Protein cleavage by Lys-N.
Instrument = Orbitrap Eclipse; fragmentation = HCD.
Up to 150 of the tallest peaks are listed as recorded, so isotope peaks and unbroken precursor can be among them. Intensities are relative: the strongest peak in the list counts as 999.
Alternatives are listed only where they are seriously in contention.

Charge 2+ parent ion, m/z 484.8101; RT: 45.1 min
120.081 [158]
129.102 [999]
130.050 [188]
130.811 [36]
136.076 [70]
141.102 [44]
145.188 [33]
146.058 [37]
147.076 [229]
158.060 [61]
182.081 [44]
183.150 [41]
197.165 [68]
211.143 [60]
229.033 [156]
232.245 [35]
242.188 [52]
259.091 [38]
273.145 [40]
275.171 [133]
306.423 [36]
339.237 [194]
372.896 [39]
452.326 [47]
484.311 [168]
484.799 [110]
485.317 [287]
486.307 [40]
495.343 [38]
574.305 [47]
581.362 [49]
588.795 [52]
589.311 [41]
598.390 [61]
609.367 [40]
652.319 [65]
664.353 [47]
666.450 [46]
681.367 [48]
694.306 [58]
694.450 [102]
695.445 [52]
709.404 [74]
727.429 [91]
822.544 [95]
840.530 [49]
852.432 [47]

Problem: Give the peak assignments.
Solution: 147.08 is y1 +Q | 275.17 is y2 +K | 598.39 is y5 +LPL | 727.43 is y6 +E | 840.53 is y7 +L | 242.19 is b2 +KL | 581.36 is b5 +ELP | 694.45 is b6 +L | 822.54 is b7 +K | 130.05 is y1-NH3 | 666.45 is a6 | 339.24 is internal-PLK | 452.33 is internal-LPLK

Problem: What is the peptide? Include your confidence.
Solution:
  KLELPLKQ (prob. 0.99)

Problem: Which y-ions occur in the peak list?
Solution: y1, y2, y5, y6 and y7.

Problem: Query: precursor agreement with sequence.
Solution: Expected m/z 484.8106; deviation -1.0 ppm.

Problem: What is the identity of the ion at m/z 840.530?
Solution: The peak at m/z 840.530 belongs to y7, i.e. the last 7 residues (LELPLKQ), charge 1+.